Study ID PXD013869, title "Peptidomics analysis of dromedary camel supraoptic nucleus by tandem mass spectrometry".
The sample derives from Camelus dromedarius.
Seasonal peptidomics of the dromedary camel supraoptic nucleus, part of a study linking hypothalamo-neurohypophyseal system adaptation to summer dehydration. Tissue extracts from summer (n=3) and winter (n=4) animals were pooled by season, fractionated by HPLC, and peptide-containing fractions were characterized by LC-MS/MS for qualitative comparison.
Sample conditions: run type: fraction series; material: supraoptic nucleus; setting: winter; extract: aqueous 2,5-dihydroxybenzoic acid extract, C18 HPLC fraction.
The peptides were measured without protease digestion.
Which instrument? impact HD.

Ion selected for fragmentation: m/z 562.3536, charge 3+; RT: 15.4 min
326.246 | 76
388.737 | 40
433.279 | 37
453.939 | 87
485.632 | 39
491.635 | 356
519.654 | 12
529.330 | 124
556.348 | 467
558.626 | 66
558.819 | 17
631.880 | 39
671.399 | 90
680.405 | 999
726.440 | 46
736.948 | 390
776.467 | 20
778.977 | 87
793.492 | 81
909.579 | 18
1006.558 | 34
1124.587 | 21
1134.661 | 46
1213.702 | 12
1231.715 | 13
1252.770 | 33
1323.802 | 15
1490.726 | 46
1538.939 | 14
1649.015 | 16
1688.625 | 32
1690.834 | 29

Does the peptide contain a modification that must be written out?
No, nothing to report.

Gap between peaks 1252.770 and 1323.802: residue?
The match is alanine (A): gap 71.032, residue mass 71.037.

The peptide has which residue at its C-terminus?
Lysine, K.

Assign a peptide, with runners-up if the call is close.
* VLLPKKTESQKAKSK | confident, 99%

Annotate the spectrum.
326.246 (b3); 388.737 (y7(2+)); 433.279 (y4); 453.939 (y12(3+)); 491.635 (y13(3+)); 529.330 (y14(3+)); 556.348 (prec-H2O(3+)); 631.880 (y11(2+)); 671.399 (y12-H2O(2+)); 680.405 (y12(2+)); 736.948 (y13(2+)); 776.467 (y7); 793.492 (y14(2+)); 909.579 (b8); 1006.558 (y9); 1134.661 (y10); 1252.770 (b11); 1323.802 (b12); 1538.939 (b14)